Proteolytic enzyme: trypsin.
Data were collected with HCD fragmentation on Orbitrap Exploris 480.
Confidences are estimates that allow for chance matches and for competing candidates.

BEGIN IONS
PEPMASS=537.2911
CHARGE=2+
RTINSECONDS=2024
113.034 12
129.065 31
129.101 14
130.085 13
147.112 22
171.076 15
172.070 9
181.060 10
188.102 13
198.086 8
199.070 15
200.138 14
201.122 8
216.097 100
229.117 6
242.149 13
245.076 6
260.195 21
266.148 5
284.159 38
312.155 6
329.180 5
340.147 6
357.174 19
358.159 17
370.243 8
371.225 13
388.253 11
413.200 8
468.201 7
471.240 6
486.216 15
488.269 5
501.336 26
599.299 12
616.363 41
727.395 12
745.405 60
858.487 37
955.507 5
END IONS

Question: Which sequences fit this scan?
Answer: TNIEDLQIK [confident]

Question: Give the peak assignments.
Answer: y1-H2O at 129.101, y1-NH3 at 130.085, y1 at 147.112, a2 at 188.102, b2-H2O at 198.086, b2-NH3 at 199.070, int. DL-CO at 201.122, b2 at 216.097, int. DL at 229.117, int. LQ at 242.149, int. ED at 245.076, y2 at 260.195, b3-NH3 at 312.155, b3 at 329.180, int. IED-H2O at 340.147, int. NIE at 357.174, int. IED at 358.159, y3-H2O at 370.243, y3-NH3 at 371.225, y3 at 388.253, int. IEDL at 471.240, int. EDLQ at 486.216, y4 at 501.336, y5 at 616.363, y6-H2O at 727.395, y6 at 745.405, y7 at 858.487, y8-NH3 at 955.507

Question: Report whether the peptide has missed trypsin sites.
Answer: None present.

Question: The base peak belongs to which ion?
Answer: What appears at m/z 216.097 is b2, namely the first 2 residues (TN), charge 1+.

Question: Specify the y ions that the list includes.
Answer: y1, y2, y3, y4, y5, y6 and y7.

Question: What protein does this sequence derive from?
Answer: Lysine-specific demethylase RSBN1L (RSBN1L, Q6PCB5), residues 242 to 250.